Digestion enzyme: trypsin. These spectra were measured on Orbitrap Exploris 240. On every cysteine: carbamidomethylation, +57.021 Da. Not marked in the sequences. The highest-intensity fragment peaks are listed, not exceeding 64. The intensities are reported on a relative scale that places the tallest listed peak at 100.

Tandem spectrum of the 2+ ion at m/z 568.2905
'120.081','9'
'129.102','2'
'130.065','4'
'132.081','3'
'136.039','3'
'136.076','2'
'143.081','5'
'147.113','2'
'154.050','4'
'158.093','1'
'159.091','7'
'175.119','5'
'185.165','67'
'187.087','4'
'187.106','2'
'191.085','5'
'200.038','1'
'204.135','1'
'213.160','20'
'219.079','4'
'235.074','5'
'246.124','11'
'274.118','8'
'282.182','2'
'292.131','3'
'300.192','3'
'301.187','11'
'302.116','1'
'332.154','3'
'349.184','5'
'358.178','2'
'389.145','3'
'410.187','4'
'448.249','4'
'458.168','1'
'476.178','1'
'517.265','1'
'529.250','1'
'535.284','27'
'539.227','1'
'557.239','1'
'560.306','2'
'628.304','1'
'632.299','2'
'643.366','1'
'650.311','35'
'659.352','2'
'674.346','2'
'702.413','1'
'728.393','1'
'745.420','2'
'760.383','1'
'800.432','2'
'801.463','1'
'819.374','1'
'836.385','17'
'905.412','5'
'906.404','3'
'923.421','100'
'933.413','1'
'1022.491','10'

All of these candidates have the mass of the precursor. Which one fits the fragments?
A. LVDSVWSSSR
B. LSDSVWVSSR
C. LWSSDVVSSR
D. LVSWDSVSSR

D. Matching the b and y ions to the spectrum gives 5 for A, 4 for B, 4 for C and 10 for D.

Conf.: firm, 99%
What each peak is:
175.119 y1
349.184 y3
448.249 y4
535.284 y5
650.311 y6
836.385 y7
923.421 y8
1022.491 y9
213.160 b2
300.192 b3
158.093 y1-NH3
332.154 y3-NH3
632.299 y6-H2O
410.187 y7-NH3++
905.412 y8-H2O
906.404 y8-NH3
282.182 b3-H2O
185.165 a2
187.106 int(VS)
246.124 int(SW-CO)
274.118 int(SW)
302.116 int(WD)
389.145 int(SWD)
476.178 int(SWDS)
159.091 Imm-W